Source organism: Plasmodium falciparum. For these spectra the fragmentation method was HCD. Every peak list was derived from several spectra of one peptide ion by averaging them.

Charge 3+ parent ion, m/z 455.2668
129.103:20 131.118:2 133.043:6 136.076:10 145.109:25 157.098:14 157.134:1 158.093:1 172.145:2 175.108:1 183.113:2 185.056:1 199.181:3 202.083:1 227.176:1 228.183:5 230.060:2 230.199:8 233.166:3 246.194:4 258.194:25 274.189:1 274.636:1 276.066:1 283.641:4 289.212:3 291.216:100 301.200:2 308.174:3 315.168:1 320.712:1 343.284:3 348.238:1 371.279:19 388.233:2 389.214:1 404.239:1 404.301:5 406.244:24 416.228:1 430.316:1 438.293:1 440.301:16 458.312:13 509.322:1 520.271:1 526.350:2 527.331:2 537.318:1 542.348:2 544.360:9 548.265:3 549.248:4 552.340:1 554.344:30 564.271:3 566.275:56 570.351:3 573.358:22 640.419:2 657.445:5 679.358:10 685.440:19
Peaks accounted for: 291.216 y1+ +K[iTRAQ4plex]; 406.244 y2+ +D; 566.275 y3+ +C[Carbamidomethyl]; 283.641 y3++; 679.358 y4+ +L; 258.194 b1+ +[iTRAQ4plex]-L; 371.279 b2+ +I; 458.312 b3+ +S; 685.440 b5+ +NI; 274.189 y1-NH3+; 388.233 y2-H2O+; 389.214 y2-NH3+; 548.265 y3-H2O+; 549.248 y3-NH3+; 274.636 y3-H2O++; 440.301 b3-H2O+; 554.344 b4-H2O+; 230.199 a1+; 343.284 a2+; 430.316 a3+; 657.445 a5+; 199.181 internal IL-CO; 202.083 internal SN; 227.176 internal IL; 276.066 internal C[Carbamidomethyl]D; 315.168 internal ISN; 133.043 immonium C(cam); 145.109 cleaved tag
Rank 1: [iTRAQ4plex]-LISNILC[Carbamidomethyl]DK[iTRAQ4plex]
How sure: very high, 99%
Modified residues: an iTRAQ 4-plex tag on the N-terminus, carbamidomethylation on C7 and an iTRAQ 4-plex tag on K9
Elemental formula: C54[13C]6H106N14[15N]2O17S
Theoretical neutral mass: 1362.7785 Da